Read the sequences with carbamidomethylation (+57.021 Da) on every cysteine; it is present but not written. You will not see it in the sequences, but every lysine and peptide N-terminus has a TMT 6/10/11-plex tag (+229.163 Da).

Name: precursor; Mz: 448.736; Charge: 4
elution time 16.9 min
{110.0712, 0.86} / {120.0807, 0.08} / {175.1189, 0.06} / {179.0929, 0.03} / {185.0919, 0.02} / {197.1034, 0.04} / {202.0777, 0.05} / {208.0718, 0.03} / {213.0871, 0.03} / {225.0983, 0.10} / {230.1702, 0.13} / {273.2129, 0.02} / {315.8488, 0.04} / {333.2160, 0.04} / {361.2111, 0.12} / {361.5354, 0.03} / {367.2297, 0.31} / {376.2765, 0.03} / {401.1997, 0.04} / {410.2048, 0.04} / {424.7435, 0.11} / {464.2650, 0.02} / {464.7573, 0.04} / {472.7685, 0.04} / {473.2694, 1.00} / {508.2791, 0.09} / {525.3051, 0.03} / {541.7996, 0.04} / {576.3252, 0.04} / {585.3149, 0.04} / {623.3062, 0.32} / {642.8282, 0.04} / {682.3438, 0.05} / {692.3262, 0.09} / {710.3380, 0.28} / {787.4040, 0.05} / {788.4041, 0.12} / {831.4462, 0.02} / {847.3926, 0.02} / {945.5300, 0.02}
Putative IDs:
#1 MFN[Deamidated]SHPDSNKR	99%
Mods: deamidation on N3 | Molecular formula: C71[13C]8H124N20[15N]2O23S | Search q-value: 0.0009 | From protein: Peptidase (EU348_12010, A0A411DNG6) | Precursor neutral mass: 1790.915 Da | Order taken from the database: S8-K10
Peak labels: 473.2694 [y6^2] | 110.0712 [immonium H] | 623.3062 [b3] | 367.2297 [y4^2] | 710.3380 [b4] | 230.1702 [whole tag] | 361.2111 [b1] | 424.7435 [y5^2] | 225.0983 [int(SH)] | 508.2791 [b2] | 692.3262 [b4-H2O] | 120.0807 [immonium F] | 175.1189 [y1] | 682.3438 [a4] | 197.1034 [int(SH-CO)] | 464.7573 [y6-NH3^2] | 315.8488 [y6^3] | 585.3149 [y8^2] | 333.2160 [a1] | 642.8282 [y9^2] | 541.7996 [y7^2] | 361.5354 [y7^3] | 213.0871 [int(PD)] | 464.2650 [y6-H2O^2] | 945.5300 [y6] | 185.0919 [int(PD-CO)] | 847.3926 [b5] | 831.4462 [y5-NH3]

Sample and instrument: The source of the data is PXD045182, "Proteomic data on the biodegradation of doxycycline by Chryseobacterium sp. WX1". The sample was taken from Chryseobacterium sp. P567. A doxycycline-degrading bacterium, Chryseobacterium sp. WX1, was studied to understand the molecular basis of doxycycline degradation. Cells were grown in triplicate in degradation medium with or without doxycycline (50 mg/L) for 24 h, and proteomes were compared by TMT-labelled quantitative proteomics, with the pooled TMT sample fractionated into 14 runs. Sample details: strain: WX1; material: cells; time: 24 h; medium: doxycycline degradation medium. Proteins were cut into peptides with trypsin. Acquisition: HCD on Orbitrap Exploris 480.